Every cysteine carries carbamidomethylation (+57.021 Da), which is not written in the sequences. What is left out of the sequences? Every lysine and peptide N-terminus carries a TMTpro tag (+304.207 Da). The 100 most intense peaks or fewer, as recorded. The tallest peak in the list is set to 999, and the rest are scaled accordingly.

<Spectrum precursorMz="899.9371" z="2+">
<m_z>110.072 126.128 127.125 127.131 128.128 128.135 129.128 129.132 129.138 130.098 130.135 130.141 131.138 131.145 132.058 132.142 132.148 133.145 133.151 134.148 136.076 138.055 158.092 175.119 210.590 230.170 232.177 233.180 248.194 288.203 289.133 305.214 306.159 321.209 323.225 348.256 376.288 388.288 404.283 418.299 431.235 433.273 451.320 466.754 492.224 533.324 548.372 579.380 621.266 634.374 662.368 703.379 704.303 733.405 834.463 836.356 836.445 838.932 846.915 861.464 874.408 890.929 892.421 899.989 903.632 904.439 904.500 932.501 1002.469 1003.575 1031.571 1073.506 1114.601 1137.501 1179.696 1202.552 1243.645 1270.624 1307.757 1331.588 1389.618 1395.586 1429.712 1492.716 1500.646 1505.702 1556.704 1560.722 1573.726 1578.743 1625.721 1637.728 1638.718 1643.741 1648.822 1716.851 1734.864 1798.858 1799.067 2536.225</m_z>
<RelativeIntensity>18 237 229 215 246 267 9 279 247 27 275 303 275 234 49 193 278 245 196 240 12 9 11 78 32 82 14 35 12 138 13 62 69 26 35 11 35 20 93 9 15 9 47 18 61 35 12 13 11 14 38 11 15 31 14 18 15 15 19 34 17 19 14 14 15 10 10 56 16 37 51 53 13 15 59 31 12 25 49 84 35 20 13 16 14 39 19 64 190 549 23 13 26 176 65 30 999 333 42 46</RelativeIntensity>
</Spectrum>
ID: VEEAQAVM[Oxidation]EGEMR
Estimated probability: 99%
Modified residues: oxidation on M8; Elemental formula: C67[13C]7H124N18[15N]2O27S2; Theoretical neutral mass: 1797.8562 Da; Mass error: +1.9 ppm; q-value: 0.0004; Taxon: Python bivittatus; Residues whose order the peaks leave open: G10-E11
Matched peaks: 175.12 = y1, 306.16 = y2, 492.22 = y4, 621.27 = y5, 1137.50 = y10, 1395.59 = y12, 404.28 = b1, 533.32 = b2, 662.37 = b3, 733.41 = b4, 861.46 = b5, 932.50 = b6, 1031.57 = b7, 158.09 = y1-NH3, 289.13 = y2-NH3, 704.30 = y6-CH4SO, 874.41 = y8-CH4SO, 1002.47 = y9-CH4SO, 1073.51 = y10-CH4SO, 1202.55 = y11-CH4SO, 1331.59 = y12-CH4SO, 1114.60 = b8-CH4SO, 1243.65 = b9-CH4SO, 1429.71 = b11-CH4SO, 376.29 = a1, 634.37 = a3, 904.50 = a6, 1003.58 = a7, 890.93 = parent-H2O(2+), 1798.86 = parent, 305.21 = intact tag, 126.13 = reporter, 127.13 = reporter, 127.13 = reporter, 128.13 = reporter, 128.14 = reporter, 129.13 = reporter, 129.13 = reporter, 129.14 = reporter, 130.14 = reporter, 130.14 = reporter, 131.14 = reporter, 131.15 = reporter, 132.14 = reporter, 132.15 = reporter, 133.15 = reporter, 133.15 = reporter, 134.15 = reporter

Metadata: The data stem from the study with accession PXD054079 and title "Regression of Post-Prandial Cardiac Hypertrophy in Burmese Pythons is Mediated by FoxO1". The sample analysed here came from Python bivittatus. Sample details: material: heart ventricle tissue; mixed: pooled feeding timepoints (TMT multiplex). The digesting enzyme was trypsin. Run on Q Exactive HF-X. Fragments with a clear isotope pattern were recalculated as singly charged ions.